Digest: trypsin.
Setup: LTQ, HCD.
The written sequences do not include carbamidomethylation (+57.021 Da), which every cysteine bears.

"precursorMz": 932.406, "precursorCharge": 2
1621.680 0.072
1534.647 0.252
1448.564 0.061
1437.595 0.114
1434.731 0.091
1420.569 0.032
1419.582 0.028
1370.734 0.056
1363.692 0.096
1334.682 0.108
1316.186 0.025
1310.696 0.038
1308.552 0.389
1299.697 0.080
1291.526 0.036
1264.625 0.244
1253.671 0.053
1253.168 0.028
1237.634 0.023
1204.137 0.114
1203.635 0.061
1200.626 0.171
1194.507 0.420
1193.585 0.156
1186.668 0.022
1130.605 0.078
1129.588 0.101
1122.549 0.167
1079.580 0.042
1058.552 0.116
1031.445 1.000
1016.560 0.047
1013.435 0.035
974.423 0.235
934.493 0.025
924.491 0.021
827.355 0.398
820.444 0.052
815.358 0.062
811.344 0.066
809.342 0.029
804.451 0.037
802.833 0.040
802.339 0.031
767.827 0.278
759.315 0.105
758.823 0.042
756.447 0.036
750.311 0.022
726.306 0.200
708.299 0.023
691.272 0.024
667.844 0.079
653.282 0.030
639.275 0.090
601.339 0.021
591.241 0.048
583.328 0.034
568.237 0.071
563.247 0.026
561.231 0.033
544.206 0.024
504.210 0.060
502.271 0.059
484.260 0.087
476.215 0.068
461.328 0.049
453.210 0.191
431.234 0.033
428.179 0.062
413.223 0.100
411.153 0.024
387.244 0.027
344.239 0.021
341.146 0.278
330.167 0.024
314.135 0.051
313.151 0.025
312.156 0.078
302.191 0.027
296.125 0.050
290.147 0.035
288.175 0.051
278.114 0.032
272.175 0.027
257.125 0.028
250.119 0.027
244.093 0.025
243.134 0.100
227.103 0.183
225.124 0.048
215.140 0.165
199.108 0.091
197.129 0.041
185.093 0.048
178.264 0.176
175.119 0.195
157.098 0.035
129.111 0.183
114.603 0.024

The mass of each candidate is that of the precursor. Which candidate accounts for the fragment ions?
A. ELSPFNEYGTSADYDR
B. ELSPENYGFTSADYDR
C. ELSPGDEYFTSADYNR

Answer: B
Ion matches (b and y): 14 for A, 18 for B and 8 for C.

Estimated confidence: 99%
Interpreted peaks:
| m/z | ion |
|---|---|
| 175.119 | y1 |
| 290.147 | y2 |
| 453.210 | y3 |
| 568.237 | y4 |
| 639.275 | y5 |
| 726.306 | y6 |
| 827.355 | y7 |
| 974.423 | y8 |
| 1031.445 | y9 |
| 1194.507 | y10 |
| 1308.552 | y11 |
| 1437.595 | y12 |
| 1534.647 | y13 |
| 767.827 | y13²⁺ |
| 1621.680 | y14 |
| 811.344 | y14²⁺ |
| 243.134 | b2 |
| 330.167 | b3 |
| 708.299 | y6-H2O |
| 809.342 | y7-H2O |
| 1013.435 | y9-H2O |
| 1291.526 | y11-NH3 |
| 1419.582 | y12-H2O |
| 1420.569 | y12-NH3 |
| 758.823 | y13-H2O²⁺ |
| 759.315 | y13-NH3²⁺ |
| 802.339 | y14-H2O²⁺ |
| 802.833 | y14-NH3²⁺ |
| 225.124 | b2-H2O |
| 312.156 | b3-H2O |
| 653.282 | b6-NH3 |
| 815.358 | b7-H2O |
| 215.140 | a2 |
| 157.098 | int SP-CO |
| 185.093 | int SP |
| 199.108 | int PE-CO |
| 227.103 | int PE |
| 244.093 | int EN |
| 250.119 | int NY-CO |
| 278.114 | int NY |
| 296.125 | int SPE-H2O |
| 314.135 | int SPE |
| 341.146 | int PEN |
| 428.179 | int SPEN |
| 504.210 | int PENY |
| 561.231 | int PENYG |